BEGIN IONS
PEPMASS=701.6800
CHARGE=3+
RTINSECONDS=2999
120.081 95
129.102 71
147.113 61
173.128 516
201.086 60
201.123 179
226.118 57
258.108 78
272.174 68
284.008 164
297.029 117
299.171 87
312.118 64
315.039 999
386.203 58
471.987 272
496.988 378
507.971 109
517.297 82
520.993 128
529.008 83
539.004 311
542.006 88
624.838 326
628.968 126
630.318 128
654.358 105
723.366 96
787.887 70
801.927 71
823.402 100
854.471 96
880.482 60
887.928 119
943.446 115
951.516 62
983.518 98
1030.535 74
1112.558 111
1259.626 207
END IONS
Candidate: SLQEAESVFEESLHLEQK [very high, 99%]
Mods: none | Calculated monoisotopic mass: 2102.0168 Da | Mass error: +0.7 ppm | Intensity explained: 38% | Bond coverage: 12 of 17 | Protein match: Ubiquitin carboxyl-terminal hydrolase 54 (USP54, Q70EL1) | Protein's organism: Homo sapiens | Observed mass: 2102.018 Da | Residues the ladder does not order: S1-L2, S7-V8, S12-L13, L15-Q17
Peaks accounted for: 147.11 is y1, 517.30 is y4, 654.36 is y5, 854.47 is y7, 983.52 is y8, 1112.56 is y9, 1259.63 is y10, 630.32 is y10 2+, 723.37 is y12 2+, 787.89 is y13 2+, 823.40 is y14 2+, 887.93 is y15 2+, 201.12 is b2, 129.10 is y1-H2O, 386.20 is y3-H2O, 943.45 is y16-NH3 2+, 173.13 is a2, 120.08 is Imm-F

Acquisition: organism=Homo sapiens. Proteins were subjected to digestion with trypsin. The fragmentation method was HCD.